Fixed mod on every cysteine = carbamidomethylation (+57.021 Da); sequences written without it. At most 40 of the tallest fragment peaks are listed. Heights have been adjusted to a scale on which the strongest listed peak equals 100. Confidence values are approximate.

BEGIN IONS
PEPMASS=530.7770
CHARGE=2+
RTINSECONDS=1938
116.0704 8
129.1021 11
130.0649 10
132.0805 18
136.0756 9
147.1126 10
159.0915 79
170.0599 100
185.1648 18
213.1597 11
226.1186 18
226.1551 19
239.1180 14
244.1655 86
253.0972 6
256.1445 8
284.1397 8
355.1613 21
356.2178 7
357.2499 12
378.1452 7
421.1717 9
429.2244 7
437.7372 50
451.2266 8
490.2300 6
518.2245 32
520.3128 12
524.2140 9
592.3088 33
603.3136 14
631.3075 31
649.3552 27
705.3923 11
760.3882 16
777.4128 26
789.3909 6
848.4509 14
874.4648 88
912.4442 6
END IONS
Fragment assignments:
y1+	147.11
y2+	244.17
y3+	357.25
y4+	520.31
y5+	649.36
y6+	777.41
y7+	874.46
y7++	437.74
b2+	284.14
y1-H2O+	129.10
y2-H2O+	226.16
y6-NH3+	760.39
y7-NH3++	429.22
b4-NH3+	524.21
a2+	256.14
internal-PQ	226.12
internal-PQE	355.16
internal-QEY	421.17
internal-PQEY	518.22
internal-PQEYL	631.31
imm. Y	136.08
imm. W	159.09
First choice: WPQEYLPK
Est. probability: 0.99
Formula: C52H73N11O13
Calculated monoisotopic mass: 1059.5389 Da
Mass error: +0.5 ppm
Explained intensity: 66%
From protein: Cysteine synthase (cysM, A5FGY3)
Organism: Flavobacterium johnsoniae
Measured neutral mass: 1059.539 Da

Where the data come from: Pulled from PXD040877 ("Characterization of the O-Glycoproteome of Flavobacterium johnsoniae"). The sample under study is from Flavobacterium johnsoniae UW101. Sample conditions: strain: UW101; extract: SDS-PAGE gel bands, trypsin digest. Proteins were subjected to digestion with trypsin. Recorded on Orbitrap Fusion Lumos.